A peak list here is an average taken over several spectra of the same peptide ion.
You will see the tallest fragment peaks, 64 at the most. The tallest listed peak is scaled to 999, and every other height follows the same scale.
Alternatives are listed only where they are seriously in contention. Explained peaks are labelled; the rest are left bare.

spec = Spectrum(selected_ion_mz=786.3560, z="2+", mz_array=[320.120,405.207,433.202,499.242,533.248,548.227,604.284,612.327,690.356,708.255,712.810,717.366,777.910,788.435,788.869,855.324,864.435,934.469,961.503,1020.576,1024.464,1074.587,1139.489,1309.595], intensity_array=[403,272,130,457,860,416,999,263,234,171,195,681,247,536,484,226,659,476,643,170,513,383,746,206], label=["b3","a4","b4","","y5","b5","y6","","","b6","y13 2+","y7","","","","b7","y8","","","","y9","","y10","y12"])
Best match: FN(deam)GLDC(cam)FLAGDDVK
Confidence: confident
Alternative assignments: none close
Molecular formula: C69H102N16O24S
Intensity explained: 62%
Order taken from the database: G10-K14

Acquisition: Biological source: Zea mays. MS2 fragmentation method: CID.